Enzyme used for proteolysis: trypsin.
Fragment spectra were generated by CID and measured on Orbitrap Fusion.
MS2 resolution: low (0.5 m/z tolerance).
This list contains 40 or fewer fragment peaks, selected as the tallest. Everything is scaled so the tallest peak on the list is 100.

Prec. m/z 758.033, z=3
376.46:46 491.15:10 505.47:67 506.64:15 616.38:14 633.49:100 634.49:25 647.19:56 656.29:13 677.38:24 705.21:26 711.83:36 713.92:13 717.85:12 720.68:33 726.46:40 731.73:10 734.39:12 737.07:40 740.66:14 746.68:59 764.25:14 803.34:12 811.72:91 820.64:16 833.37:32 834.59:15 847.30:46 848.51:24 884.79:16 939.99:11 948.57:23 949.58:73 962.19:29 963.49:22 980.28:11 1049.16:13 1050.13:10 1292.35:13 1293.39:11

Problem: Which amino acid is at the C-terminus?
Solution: Residue: lysine (K).

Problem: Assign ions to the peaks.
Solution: 376.46 is y1; 491.15 is y6 2+ or a2; 505.47 is y2; 506.64 is y2 M+1; 616.38 is y3-NH3; 633.49 is y3; 634.49 is y3 M+1; 647.19 is b10 2+; 656.29 is y9 2+; 677.38 is b4; 720.68 is b11 2+; 734.39 is b5; 746.68 is y4; 764.25 is b12 2+; 811.72 is b13-H2O 2+; 820.64 is b13 2+; 833.37 is y5; 847.30 is b6; 884.79 is b14 2+; 939.99 is b15-H2O 2+; 963.49 is y6-NH3

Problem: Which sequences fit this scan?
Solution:
  [TMT6plex]-EC[Carbamidomethyl]SAGLDSNEM[Oxidation]SLQEK[TMT6plex] | 99%

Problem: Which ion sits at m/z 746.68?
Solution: mz=746.68; ion=y4; description=the last 4 residues (LQEK), charge 1+

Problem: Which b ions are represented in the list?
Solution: b4, b5, b6, b10, b11, b12, b13 and b14.

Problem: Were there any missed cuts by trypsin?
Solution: No, none.